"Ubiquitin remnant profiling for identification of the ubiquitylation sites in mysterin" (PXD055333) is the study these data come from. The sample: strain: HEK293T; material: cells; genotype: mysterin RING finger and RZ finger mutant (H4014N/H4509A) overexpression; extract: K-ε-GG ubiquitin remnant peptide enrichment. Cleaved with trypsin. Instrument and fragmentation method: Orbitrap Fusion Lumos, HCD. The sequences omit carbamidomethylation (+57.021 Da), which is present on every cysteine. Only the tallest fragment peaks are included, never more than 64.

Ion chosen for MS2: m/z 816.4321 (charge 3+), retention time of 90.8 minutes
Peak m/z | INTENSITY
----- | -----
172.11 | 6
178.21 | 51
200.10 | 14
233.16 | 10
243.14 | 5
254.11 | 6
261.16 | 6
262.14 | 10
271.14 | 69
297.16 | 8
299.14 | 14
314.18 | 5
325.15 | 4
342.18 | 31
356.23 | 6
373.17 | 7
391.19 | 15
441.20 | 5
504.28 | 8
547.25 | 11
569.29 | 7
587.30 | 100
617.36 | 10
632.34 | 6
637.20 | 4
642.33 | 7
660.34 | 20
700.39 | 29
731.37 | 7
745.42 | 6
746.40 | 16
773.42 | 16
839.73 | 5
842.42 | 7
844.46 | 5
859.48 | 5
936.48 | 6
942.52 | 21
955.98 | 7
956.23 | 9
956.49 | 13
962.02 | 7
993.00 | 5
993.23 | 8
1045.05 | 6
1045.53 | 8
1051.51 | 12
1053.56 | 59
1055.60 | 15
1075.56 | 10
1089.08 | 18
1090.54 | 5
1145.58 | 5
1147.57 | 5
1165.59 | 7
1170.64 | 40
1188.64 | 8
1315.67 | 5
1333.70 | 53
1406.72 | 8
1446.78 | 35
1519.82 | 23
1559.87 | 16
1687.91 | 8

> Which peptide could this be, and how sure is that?
1) AAQAPSSFQLLYDLK[GG]LPVEDK: confident, 99%

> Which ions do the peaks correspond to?
172.11	int. AQ-CO
200.10	int. AQ
243.14	a3+
254.11	b3-NH3+
262.14	y2+
271.14	b3+
297.16	int. QAP
314.18	a4+
325.15	b4-NH3+
342.18	b4+
373.17	y3-H2O+
391.19	y3+
441.20	int. PVED
547.25	int. PSSFQ
569.29	y5-H2O+
587.30	y5+
660.34	int. PSSFQL
700.39	y6+
844.46	y13++
942.52	y7+
1045.05	y17-NH3++
1053.56	y17++
1055.60	y8+
1089.08	y18++
1170.64	y9+
1188.64	y20++
1333.70	y10+
1446.78	y11+
1559.87	y12+
1687.91	y13+
Another precursor seems to contribute: LFVGGIKEDTEEHHLRDYFEEYGKIDTIEIITDR (5+, m/z 817.01): b2+ 261.16, y4+ 504.28, y5+ 617.36, y6+ 746.40, y9+ 1075.56